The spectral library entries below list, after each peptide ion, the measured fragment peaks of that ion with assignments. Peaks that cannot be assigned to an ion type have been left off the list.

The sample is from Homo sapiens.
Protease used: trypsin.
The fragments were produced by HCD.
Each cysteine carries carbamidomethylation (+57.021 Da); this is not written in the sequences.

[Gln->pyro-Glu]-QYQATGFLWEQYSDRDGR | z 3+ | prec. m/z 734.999
101.071;53.5% = imm. Q
102.055;5.5% = imm. E
120.081;50.5% = imm. F
136.076;43.3% = imm. Y
159.092;26.5% = imm. W
175.120;22.3% = y1
215.116;5.7% = y2-NH3
232.140;65.8% = y2
247.107;45.5% = a2
252.136;4.4% = y4++
275.103;22.0% = b2
292.128;12.7% = internal YQ
306.147;5.0% = internal TGF
375.167;6.3% = a3
403.161;88.8% = b3
474.198;13.4% = b4
498.727;6.5% = y8++
503.270;7.7% = y4
563.251;6.2% = y9++
575.250;6.3% = b5
656.288;32.4% = y10++
712.833;27.1% = y11++
786.364;7.3% = y12++
806.366;4.3% = y13-NH3++
814.876;100.0% = y13++
856.406;5.7% = y14-H2O++
865.398;71.1% = y14++
891.907;12.1% = y15-H2O++
892.412;14.5% = b8
900.915;55.4% = y15++
956.437;13.1% = y16-NH3++
Probability correct: 99%

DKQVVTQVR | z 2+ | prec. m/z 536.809
158.092;8.1% = y1-NH3
175.119;26.6% = y1
200.139;7.9% = internal QV-CO
226.118;34.7% = b2-H2O
227.102;8.2% = b2-NH3
228.134;6.4% = internal QV
244.129;23.8% = b2
257.160;5.3% = y2-NH3
274.187;3.7% = y2
354.178;16.1% = b3-H2O
355.161;5.3% = b3-NH3
372.187;22.8% = b3
385.219;3.9% = y3-NH3
402.245;8.5% = y3
406.241;13.5% = y7-H2O++
471.256;12.1% = b4
479.297;5.2% = y8++
503.293;39.7% = y4
527.801;4.5% = parent-H2O++
528.294;5.1% = parent-NH3++
602.361;71.3% = y5
701.430;99.5% = y6
811.480;6.1% = y7-H2O
812.462;22.8% = y7-NH3
829.488;100.0% = y7
Probability correct: 99%